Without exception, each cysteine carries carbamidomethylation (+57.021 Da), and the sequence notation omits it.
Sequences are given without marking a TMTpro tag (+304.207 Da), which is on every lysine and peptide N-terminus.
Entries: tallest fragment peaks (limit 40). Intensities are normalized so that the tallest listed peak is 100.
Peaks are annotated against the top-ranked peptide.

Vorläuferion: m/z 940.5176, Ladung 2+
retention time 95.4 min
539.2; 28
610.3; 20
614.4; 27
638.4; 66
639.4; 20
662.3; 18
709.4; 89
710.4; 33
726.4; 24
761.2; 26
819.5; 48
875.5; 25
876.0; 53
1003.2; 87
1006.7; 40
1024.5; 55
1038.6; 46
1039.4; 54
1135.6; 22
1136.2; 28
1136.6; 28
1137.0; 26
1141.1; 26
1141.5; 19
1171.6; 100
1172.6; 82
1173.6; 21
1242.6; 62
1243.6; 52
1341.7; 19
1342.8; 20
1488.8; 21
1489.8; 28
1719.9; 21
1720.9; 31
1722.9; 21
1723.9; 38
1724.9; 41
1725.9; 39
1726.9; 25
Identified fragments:
- 539.2: b(2)
- 610.3: a(3)
- 638.4: b(3)
- 639.4: b(3) iso1
- 662.3: y(12)-H2O 2+
- 709.4: b(4)
- 710.4: b(4) iso1
- 1171.6: y(10)
- 1172.6: y(10) iso1
- 1242.6: y(11)
- 1243.6: y(11) iso1
- 1341.7: y(12)
- 1342.8: y(12) iso1
- 1488.8: y(13)
- 1489.8: b(11)-NH3
Proposed sequence: SFVAPWNSLSLAQR [likely]

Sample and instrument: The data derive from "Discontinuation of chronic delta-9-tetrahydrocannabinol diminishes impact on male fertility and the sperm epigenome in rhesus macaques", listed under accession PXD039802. Origin (species): Macaca mulatta. Sample conditions: run type: fraction series; material: seminal fluid; mixed conditions: pre-THC, moderate THC, heavy THC and post-discontinuation samples plus pooled reference. The proteins were cleaved with trypsin. Spectrometer: Orbitrap Fusion. Expect fragment mass errors of up to 0.5 m/z.